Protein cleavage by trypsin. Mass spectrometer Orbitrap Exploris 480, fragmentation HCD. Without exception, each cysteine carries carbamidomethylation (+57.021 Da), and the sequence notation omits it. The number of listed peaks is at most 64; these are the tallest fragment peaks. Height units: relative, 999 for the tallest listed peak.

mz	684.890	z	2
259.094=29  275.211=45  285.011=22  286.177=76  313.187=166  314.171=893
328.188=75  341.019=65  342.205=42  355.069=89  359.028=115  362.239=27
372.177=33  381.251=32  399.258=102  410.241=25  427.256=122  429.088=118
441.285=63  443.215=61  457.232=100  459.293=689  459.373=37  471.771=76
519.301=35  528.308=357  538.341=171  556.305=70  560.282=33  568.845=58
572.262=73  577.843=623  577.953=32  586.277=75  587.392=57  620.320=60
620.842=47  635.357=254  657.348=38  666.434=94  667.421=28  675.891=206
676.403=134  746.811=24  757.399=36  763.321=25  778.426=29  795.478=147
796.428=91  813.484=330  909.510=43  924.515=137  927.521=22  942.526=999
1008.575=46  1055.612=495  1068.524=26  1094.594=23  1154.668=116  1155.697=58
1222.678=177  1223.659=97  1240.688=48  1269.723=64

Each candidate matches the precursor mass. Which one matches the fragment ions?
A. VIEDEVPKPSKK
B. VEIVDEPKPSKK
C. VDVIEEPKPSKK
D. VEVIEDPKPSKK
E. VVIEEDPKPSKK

C
The matched b and y ions number 11 for A, 11 for B, 18 for C, 9 for D and 8 for E.

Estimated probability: 99%
Fragment assignments:
942.526 y8
314.171 b3
459.293 y4
577.843 y10²⁺
1055.612 y9
528.308 y9²⁺
813.484 y7
635.357 y11²⁺
675.891 precursor-H2O²⁺
1222.678 b11
313.187 KPS internal
795.478 y7-H2O
924.515 y8-H2O
427.256 b4
1154.668 y10
399.258 a4
457.232 DVIE internal
666.434 y6-H2O
286.177 a3
471.771 y8²⁺
328.188 DVI internal
556.305 b5
1269.723 y11
441.285 y4-H2O
568.845 y10-H2O²⁺
587.392 y5
275.211 y2
342.205 VIE internal
519.301 y9-H2O²⁺
372.177 IEE internal
259.094 EE internal
667.421 y6-NH3
362.239 y3
410.241 PKPS internal
1094.594 b10